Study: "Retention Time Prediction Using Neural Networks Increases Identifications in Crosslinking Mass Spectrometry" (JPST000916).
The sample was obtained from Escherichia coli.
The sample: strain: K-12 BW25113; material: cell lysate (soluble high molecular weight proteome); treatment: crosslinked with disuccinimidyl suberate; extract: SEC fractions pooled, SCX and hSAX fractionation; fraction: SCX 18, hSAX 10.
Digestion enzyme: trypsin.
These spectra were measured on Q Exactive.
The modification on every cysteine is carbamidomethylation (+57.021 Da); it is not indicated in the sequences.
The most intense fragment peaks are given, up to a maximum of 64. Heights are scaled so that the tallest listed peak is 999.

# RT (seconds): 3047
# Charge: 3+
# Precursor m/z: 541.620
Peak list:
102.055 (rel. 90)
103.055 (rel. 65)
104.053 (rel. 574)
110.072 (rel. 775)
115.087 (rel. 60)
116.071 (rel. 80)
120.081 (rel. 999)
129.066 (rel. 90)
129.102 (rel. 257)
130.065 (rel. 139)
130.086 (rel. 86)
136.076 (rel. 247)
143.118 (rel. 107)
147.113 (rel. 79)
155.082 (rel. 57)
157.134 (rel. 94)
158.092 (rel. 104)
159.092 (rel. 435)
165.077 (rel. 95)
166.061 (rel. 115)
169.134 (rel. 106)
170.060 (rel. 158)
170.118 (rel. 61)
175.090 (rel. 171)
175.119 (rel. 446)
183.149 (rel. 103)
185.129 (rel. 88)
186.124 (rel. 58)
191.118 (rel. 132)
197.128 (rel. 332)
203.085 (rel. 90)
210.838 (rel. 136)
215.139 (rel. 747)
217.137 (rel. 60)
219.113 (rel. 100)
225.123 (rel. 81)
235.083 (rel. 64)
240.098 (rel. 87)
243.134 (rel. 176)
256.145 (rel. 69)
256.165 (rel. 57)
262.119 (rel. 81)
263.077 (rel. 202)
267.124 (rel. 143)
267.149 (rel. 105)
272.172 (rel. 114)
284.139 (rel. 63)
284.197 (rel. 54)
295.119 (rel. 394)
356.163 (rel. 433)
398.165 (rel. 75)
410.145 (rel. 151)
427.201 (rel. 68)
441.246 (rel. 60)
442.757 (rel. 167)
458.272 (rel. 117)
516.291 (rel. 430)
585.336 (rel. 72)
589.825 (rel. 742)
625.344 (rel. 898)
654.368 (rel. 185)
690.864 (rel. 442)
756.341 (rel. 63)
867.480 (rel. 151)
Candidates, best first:
  ELMAFFNVGRPSVR (almost certain)
Modifications: none
Matched intensity: 57%
Bond coverage: 7 of 13
Protein: HTH-type transcriptional repressor NanR (nanR, Q8X4W4)
Residues: 60-73
Neutral mass: 1621.838 Da
Peak assignments: [(120.08, "imm F"), (625.34, "y11 2+"), (215.14, "a2"), (589.83, "y10 2+"), (104.05, "imm M"), (175.12, "y1"), (690.86, "y12 2+"), (356.16, "b3-H2O"), (516.29, "y9 2+"), (654.37, "y6-NH3"), (243.13, "b2"), (175.09, "internal MA-CO"), (442.76, "y8 2+"), (867.48, "y8-NH3"), (191.12, "internal AF-CO"), (458.27, "y4"), (158.09, "y1-NH3"), (219.11, "internal AF"), (102.06, "a1"), (203.09, "internal MA"), (262.12, "internal FN"), (225.12, "b2-H2O"), (427.20, "b4-H2O"), (441.25, "y4-NH3")]